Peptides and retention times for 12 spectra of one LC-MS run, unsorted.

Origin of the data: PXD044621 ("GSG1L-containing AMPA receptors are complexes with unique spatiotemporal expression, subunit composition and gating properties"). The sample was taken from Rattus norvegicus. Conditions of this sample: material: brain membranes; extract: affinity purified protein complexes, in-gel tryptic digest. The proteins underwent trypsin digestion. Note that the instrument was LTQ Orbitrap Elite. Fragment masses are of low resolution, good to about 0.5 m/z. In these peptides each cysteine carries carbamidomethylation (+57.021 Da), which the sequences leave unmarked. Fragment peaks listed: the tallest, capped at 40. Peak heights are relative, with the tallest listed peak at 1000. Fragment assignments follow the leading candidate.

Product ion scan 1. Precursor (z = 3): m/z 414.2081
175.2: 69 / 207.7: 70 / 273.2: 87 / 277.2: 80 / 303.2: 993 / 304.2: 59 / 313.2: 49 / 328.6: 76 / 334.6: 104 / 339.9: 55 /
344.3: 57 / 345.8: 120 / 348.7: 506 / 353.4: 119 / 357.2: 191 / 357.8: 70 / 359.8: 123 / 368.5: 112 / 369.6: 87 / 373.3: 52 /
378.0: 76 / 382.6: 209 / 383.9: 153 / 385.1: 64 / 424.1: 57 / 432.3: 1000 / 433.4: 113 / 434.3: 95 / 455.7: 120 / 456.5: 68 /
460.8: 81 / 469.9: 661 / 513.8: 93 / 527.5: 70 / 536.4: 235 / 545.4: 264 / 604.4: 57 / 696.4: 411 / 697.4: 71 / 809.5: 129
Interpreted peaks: y1 at 175.2 | y3 at 303.2 | y4 at 432.3 | y5 at 545.4 | y5^2 at 273.2 | y6^2 at 353.4 | y9^2 at 513.8 | b5 at 536.4 | b6 at 696.4 | b6^2 at 348.7 | b7 at 809.5 | b8^2 at 469.9 | y6-18^2 at 344.3 | b6-18^2 at 339.9 | b8-18^2 at 460.8 | y4 isotope at 433.4 | b6 isotope at 697.4
Top hit: DVHLACLEGAR, probability 0.99
Recorded at 39.7 min

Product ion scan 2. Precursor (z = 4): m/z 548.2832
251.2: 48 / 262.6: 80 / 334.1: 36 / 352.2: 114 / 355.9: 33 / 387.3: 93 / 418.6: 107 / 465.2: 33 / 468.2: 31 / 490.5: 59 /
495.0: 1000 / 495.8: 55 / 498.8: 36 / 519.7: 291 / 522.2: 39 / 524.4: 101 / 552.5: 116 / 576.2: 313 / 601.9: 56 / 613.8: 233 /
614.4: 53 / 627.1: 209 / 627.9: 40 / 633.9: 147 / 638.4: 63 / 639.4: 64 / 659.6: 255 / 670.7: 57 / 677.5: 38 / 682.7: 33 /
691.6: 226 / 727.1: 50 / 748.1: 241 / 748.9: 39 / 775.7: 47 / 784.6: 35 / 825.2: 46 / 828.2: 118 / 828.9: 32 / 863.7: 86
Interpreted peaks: y3 at 387.3 | y4 at 524.4 | y11^2 at 627.1 | y11^3 at 418.6 | y12^2 at 691.6 | y13^2 at 748.1 | y14^2 at 828.2 | y14^3 at 552.5 | y15^2 at 863.7 | y15^3 at 576.2 | y16^3 at 613.8 | y17^3 at 659.6 | b3 at 352.2 | b4 at 465.2 | b14^2 at 784.6 | b3-18 at 334.1
Top hit: DVHLACLEGAREESVHLVR, probability 0.99
Recorded at 49.1 min

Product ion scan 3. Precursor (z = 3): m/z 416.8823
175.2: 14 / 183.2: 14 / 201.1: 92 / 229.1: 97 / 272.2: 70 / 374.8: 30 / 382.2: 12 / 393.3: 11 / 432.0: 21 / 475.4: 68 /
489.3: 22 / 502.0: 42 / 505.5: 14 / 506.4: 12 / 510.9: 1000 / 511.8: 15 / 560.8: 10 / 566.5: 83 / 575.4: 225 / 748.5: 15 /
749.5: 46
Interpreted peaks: y6 at 748.5 | y6^2 at 374.8 | y7^2 at 432.0 | y8^2 at 475.4 | y9^2 at 510.9 | y10^2 at 575.4 | b2 at 229.1 | b9^2 at 489.3 | y9-18^2 at 502.0 | y10-18^2 at 566.5 | a2 or y3^2 at 201.1
Top hit: VEASNPHIEPR, probability 0.99
Recorded at 23.1 min

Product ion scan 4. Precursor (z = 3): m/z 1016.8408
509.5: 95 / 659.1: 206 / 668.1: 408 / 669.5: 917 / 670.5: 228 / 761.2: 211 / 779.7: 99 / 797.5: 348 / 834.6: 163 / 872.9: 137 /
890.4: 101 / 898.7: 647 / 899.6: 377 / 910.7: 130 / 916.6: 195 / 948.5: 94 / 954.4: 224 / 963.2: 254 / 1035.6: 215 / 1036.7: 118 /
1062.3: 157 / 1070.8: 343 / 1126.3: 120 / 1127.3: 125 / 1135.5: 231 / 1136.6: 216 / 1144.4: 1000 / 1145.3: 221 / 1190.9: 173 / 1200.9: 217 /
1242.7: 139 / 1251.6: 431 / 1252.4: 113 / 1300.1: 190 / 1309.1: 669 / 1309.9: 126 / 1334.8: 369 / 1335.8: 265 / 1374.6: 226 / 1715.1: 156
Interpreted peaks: y6 at 669.5 | y7 at 797.5 | y9 at 1035.6 | y12 at 1334.8 | y12^2 at 668.1 | y14^2 at 761.2 | y17^2 at 963.2 | y19^2 at 1070.8 | y20^2 at 1144.4 | y21^2 at 1200.9 | y22^2 at 1251.6 | y22^3 at 834.6 | y23^2 at 1309.1 | y24^2 at 1374.6 | y24^3 at 916.6 | b21^2 at 1190.9 | y8 or y16^2 at 898.7 | y6 isotope at 670.5 | y9 isotope at 1036.7 | y12 isotope at 1335.8
Top hit: STLMDTLFNTKFEGEPTTHTQPGVQLR, probability 0.99
Recorded at 66.1 min

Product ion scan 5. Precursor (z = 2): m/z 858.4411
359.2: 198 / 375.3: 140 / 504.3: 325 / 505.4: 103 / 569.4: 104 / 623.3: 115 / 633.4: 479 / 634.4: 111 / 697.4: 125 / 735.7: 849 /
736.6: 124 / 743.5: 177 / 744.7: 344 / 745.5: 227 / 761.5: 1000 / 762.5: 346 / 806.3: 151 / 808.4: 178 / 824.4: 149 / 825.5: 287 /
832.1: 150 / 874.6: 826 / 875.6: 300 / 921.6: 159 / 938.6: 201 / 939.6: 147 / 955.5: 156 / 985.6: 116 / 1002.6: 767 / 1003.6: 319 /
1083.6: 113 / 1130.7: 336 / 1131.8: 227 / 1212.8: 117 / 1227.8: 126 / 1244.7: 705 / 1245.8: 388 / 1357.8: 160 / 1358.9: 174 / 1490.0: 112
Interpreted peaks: y3 at 375.3 | y4 at 504.3 | y5 at 633.4 | y6 at 761.5 | y7 at 874.6 | y8 at 1002.6 | y9 at 1130.7 | y10 at 1244.7 | y11 at 1357.8 | y12^2 at 744.7 | b3 at 359.2 | b8 at 955.5 | b9 at 1083.6 | b10 at 1212.8 | y6-18 at 743.5 | y8-17 at 985.6 | y10-17 at 1227.8 | b5-17 at 569.4 | b6-17 at 697.4 | b7-17 at 825.5 | b8-17 at 938.6 | y4 isotope at 505.4 | y5 isotope at 634.4 | y6 isotope at 762.5 | y7 isotope at 875.6 | b8-17 isotope at 939.6 | y8 isotope at 1003.6 | y9 isotope at 1131.8 | y10 isotope at 1245.8
Top hit: INMLNQQIQEELSR, probability 0.99
Recorded at 58.2 min

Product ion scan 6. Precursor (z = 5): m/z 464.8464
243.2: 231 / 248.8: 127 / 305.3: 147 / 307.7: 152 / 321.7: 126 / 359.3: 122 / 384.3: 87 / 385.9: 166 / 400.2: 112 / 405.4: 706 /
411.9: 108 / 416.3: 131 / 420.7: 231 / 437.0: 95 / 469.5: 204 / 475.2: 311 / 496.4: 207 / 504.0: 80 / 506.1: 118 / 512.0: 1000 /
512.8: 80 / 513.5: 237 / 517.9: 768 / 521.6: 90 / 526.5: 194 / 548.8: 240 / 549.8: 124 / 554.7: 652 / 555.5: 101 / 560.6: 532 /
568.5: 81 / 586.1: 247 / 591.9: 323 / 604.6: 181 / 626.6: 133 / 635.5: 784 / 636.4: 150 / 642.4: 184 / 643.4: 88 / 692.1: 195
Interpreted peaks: y3 at 359.3 | y4 at 496.4 | y7^2 at 405.4 | y9^2 at 526.5 | y12^3 at 475.2 | y13^3 at 517.9 | y14^3 at 560.6 | b3 at 400.2 | b4 at 513.5 | b5 at 642.4 | b5^2 at 321.7 | b6^2 at 385.9 | b10^2 at 635.5 | b11^2 at 692.1 | b5 isotope at 643.4
Top hit: VHYLEQQNKEIEAEIHALR, probability 0.99
Recorded at 51.4 min

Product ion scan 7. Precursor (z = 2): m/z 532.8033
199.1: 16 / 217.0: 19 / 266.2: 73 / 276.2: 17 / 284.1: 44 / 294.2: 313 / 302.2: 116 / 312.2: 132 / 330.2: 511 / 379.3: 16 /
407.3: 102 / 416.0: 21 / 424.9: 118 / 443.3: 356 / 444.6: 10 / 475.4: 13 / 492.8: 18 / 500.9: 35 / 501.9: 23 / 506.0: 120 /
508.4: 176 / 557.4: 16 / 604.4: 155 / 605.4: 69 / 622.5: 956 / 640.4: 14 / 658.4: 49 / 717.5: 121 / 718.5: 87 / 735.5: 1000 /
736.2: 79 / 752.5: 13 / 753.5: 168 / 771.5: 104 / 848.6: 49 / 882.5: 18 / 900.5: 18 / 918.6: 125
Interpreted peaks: y2 at 294.2 | y3 at 407.3 | y5 at 622.5 | y6 at 735.5 | y7 at 848.6 | y7^2 at 424.9 | b3 at 330.2 | b4 at 443.3 | b6 at 658.4 | b7 at 771.5 | b8 at 918.6 | y2-18 at 276.2 | y5-18 at 604.4 | y6-18 at 717.5 | y7-18^2 at 416.0 | b2-18 at 199.1 | b3-18 at 312.2 | b6-18 at 640.4 | b7-18 at 753.5 | a3 at 302.2
Top hit: TDIIKSLM(ox)K, probability 0.90 / DTIIKSLM(ox)K, probability 0.05
Recorded at 73.1 min

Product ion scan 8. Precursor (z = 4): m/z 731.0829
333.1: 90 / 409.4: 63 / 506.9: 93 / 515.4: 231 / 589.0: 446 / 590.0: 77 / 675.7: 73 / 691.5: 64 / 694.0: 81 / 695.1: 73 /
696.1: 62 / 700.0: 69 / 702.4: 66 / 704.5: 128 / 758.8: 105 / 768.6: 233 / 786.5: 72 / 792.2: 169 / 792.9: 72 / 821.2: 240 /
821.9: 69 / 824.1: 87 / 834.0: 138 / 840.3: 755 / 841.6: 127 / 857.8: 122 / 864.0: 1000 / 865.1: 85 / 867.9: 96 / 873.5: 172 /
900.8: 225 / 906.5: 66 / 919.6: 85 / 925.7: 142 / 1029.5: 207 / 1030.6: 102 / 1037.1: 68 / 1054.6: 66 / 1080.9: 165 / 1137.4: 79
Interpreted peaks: y6 at 702.4 | y7^2 at 409.4 | y9 at 1029.5 | y9^2 at 515.4 | y10^2 at 589.0 | y13^2 at 768.6 | y15^2 at 867.9 | y18^2 at 1037.1 | y19^2 at 1080.9 | y20^2 at 1137.4 | y21^3 at 792.2 | y22^3 at 821.2 | y23^3 at 840.3 | y24^3 at 864.0 | y25^3 at 906.5 | b3 at 333.1 | b14^2 at 694.0 | b17^2 at 873.5 | y9 isotope at 1030.6
Top hit: M(ox)GQAGSTISNSHAQPFDFPDDNQNAKK, probability 0.99
Recorded at 40.7 min

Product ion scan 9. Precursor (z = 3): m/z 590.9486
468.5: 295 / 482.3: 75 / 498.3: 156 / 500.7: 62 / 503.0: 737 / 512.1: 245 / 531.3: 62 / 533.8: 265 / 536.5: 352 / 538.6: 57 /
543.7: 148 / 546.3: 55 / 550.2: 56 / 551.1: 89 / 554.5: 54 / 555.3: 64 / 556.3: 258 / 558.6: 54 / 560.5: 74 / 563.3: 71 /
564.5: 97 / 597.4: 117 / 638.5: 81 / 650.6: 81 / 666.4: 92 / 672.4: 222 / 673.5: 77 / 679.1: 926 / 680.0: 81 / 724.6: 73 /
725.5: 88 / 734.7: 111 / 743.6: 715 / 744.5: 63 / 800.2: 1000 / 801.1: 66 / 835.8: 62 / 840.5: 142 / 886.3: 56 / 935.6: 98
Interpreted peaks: y4 at 512.1 | y7 at 886.3 | y9^2 at 536.5 | y11^2 at 650.6 | y12^2 at 679.1 | y13^2 at 743.6 | y14^2 at 800.2 | y14^3 at 533.8 | b10^2 at 500.7 | b11^2 at 550.2 | y5 or a7 at 672.4
Top hit: TALEGEVGKDVCSSYR, probability 0.99
Recorded at 38.9 min

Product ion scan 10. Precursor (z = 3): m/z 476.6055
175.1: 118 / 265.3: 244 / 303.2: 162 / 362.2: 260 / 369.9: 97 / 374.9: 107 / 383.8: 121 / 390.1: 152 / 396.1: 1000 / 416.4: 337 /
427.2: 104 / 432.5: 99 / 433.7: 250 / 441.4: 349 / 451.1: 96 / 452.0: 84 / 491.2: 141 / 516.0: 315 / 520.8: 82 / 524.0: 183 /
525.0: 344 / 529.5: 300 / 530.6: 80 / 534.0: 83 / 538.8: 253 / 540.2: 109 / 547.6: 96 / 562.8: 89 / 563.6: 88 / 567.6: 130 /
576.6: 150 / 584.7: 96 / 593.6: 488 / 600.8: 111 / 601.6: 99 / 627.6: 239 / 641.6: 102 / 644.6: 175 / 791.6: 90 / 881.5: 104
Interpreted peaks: y1 at 175.1 | y2 at 303.2 | y3 at 416.4 | y4 at 529.5 | y5 at 644.6 | y6 at 791.6 | y8^2 at 525.0 | y9^2 at 593.6 | b10^2 at 627.6 | y8-18^2 at 516.0 | b3-18 at 362.2 | b4-18 at 491.2 | b6-18^2 at 383.8 | b7-18 at 881.5 | b7-18^2 at 441.4 | y9^3 or y6^2 at 396.1 | y4 isotope at 530.6
Top hit: ELHEKFDLLKR, probability 0.99
Recorded at 38.1 min

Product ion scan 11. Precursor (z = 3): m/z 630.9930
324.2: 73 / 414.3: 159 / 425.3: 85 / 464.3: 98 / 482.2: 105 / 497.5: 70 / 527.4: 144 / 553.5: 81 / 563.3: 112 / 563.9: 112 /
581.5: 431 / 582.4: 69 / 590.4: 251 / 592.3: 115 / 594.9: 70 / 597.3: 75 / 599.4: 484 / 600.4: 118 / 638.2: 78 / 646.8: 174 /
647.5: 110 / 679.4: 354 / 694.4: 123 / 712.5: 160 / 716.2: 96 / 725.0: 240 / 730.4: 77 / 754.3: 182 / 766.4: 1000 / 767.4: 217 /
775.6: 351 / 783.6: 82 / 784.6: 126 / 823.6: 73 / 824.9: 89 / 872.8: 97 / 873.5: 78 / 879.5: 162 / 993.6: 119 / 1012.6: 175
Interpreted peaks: y5 at 592.3 | y6 at 679.4 | y7 at 766.4 | y8 at 879.5 | y9 at 993.6 | y9^2 at 497.5 | y10^2 at 590.4 | y11^2 at 646.8 | y13^2 at 725.0 | y14^2 at 775.6 | y15^2 at 824.9 | b6 at 599.4 | b7 at 712.5 | b9 at 1012.6 | b10^2 at 563.3 | b13^2 at 730.4 | b15^2 at 823.6 | y4-18 at 414.3 | b3-18 at 324.2 | b4-18 at 425.3 | b6-18 or y10-18^2 at 581.5 | b6 isotope at 600.4 | y7 isotope at 767.4
Top hit: ELVTGVLWNLSSCDAVK, probability 0.99
Recorded at 70.8 min

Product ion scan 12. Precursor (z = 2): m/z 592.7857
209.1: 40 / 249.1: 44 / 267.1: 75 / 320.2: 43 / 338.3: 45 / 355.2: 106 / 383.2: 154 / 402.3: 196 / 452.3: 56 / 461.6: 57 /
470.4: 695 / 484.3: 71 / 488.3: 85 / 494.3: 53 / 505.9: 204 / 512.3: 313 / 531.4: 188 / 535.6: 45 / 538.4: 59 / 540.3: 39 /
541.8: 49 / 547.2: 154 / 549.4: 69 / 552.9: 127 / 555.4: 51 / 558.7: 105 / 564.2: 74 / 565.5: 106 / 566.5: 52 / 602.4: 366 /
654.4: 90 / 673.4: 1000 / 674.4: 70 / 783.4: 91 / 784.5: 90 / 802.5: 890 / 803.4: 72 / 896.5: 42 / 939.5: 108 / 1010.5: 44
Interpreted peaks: y3 at 402.3 | y4 at 531.4 | y5 at 602.4 | y6 at 673.4 | y7 at 802.5 | y8 at 939.5 | y8^2 at 470.4 | y10^2 at 549.4 | b4 at 383.2 | b5 at 512.3 | b7 at 654.4 | b8 at 783.4 | b9 at 896.5 | b5-18 at 494.3 | a4 at 355.2 | a5 at 484.3 | y9^2 or b10^2 at 505.9 | y6 isotope at 674.4 | y7 isotope at 803.4
Top hit: SSAHEAAELNR, probability 0.99
Recorded at 16.9 min